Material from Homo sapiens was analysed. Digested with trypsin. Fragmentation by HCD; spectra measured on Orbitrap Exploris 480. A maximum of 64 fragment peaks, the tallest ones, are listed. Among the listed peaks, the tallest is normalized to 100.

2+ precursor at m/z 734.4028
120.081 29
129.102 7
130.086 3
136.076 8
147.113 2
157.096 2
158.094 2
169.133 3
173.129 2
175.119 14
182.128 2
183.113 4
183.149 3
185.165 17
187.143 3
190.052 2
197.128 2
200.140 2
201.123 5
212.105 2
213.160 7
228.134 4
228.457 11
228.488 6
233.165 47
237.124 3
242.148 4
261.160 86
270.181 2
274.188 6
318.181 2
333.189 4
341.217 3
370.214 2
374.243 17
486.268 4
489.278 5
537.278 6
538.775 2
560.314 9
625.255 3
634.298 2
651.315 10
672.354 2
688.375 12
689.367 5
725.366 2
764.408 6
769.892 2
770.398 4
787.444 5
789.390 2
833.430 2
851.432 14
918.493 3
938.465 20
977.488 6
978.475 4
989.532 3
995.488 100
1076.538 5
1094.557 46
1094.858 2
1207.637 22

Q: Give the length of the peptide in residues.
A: Peptide length = 14 residues.

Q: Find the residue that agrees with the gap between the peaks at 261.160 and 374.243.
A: That is a gap of 113.083, so it matches leucine or isoleucine (L/I) (residue mass 113.084).

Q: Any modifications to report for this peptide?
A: Nope.

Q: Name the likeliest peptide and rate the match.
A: LFLVGSSLNGFGTR
Reliability: 99%

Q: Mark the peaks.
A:
- 120.081: Imm-F
- 129.102: internal VG-CO
- 157.096: internal VG
- 158.094: y1-NH3
- 173.129: internal SL-CO
- 175.119: y1
- 183.113: internal SL-H2O
- 185.165: internal LV-CO
- 200.140: internal LN-CO
- 201.123: internal SL
- 213.160: internal LV
- 228.134: internal LN
- 233.165: a2
- 261.160: b2
- 270.181: internal LVG
- 333.189: y3
- 374.243: b3
- 537.278: y5
- 538.775: y11-H2O++
- 634.298: y6-NH3
- 651.315: y6
- 764.408: y7
- 833.430: y8-H2O
- 851.432: y8
- 938.465: y9
- 977.488: y10-H2O
- 978.475: y10-NH3
- 995.488: y10
- 1076.538: y11-H2O
- 1094.557: y11
- 1207.637: y12

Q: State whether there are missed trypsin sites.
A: Count: 0.

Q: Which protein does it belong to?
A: Poly(A) RNA polymerase GLD2 (TENT2, Q6PIY7), residues 197 to 210.